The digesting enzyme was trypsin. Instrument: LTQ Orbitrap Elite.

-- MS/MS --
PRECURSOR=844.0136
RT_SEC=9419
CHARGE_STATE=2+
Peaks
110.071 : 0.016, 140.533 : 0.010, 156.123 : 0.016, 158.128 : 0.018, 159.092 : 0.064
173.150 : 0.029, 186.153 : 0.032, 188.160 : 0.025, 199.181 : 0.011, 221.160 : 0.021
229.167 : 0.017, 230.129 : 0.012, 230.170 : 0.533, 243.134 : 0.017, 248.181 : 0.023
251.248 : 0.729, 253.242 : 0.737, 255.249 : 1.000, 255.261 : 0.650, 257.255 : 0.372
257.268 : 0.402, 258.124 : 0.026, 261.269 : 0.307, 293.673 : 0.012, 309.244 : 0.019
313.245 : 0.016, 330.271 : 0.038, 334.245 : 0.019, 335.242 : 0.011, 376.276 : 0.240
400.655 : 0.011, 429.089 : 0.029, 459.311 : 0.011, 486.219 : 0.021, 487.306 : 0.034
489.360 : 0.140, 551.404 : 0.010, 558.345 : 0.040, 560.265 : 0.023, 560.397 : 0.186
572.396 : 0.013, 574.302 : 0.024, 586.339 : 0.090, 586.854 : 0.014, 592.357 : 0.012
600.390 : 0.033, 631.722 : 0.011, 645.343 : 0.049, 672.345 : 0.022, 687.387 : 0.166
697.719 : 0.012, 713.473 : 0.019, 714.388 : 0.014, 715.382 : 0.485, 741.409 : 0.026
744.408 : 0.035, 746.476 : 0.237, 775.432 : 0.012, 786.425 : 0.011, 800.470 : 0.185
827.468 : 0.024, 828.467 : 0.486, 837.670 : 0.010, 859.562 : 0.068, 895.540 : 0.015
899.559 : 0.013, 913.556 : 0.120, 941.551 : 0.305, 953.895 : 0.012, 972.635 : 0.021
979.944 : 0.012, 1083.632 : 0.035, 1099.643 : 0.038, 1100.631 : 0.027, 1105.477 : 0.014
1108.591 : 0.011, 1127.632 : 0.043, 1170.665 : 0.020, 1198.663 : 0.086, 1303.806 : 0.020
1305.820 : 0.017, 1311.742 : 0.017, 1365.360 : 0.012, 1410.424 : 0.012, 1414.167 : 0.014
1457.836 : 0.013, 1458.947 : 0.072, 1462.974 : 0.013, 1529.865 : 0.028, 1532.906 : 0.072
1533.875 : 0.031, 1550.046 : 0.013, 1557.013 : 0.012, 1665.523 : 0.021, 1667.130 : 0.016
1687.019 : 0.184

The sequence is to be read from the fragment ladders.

The uncharged mass of the precursor at m/z 844.0136 (2+) is 1686.013 Da.

Beginning at water plus a proton (19.018), read the y ions from the C-terminus:
y1 376.276: +357.258 = K(+229.16)
y2 489.360: +113.084 = L/I
y3 560.397: +71.037 = A
y4 746.476: +186.079 = W
y5 859.562: +113.086 = L/I
y6 972.635: +113.073 = L/I
y8 1458.947: +486.312 = a gap, perhaps E + K(+229.16)
Delta (MH+ - last y): 228.07 = perhaps N + N

Starting from a proton (1.007), the b series reads from the N-terminus:
b(n) 586.339: +585.332 = an unresolved gap
b(n) 715.382: +129.043 = E
b(n) 828.467: +113.085 = L/I
b(n) 941.551: +113.084 = L/I
b(n) 1127.632: +186.081 = W
b(n) 1198.663: +71.031 = A
b(n) 1311.742: +113.079 = L/I
Subtract the last b ion from the whole peptide (MH+, less water): 357.27 = K(+229.16)

From b 586.339, y 1458.947 and the neutral mass: 357.26 = K(+229.16)

Reading, N- to C-terminus: <228.07>K(+229.16)ELLWALK(+229.16) (unresolved stretches are given as masses). I and L are not distinguished.

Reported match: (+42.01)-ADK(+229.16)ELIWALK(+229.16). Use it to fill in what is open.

Gap 228.07 -> (+42.01)-AD (228.075)
Peptide mass: 1686.012 Da (calculated).

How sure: 99%
Explained peaks: 159.092 = immonium W; 230.170 = whole tag; 376.276 = y(1); 489.360 = y(2); 558.345 = a(3); 560.397 = y(3); 586.339 = b(3); 600.390 = internal K(+229.16)EL; 687.387 = a(4); 713.473 = internal K(+229.16)ELI; 715.382 = b(4); 746.476 = y(4); 800.470 = a(5); 828.467 = b(5); 859.562 = y(5); 913.556 = a(6); 941.551 = b(6); 972.635 = y(6); 1127.632 = b(7); 1170.665 = a(8); 1198.663 = b(8); 1311.742 = b(9); 1458.947 = y(8); 1687.019 = prec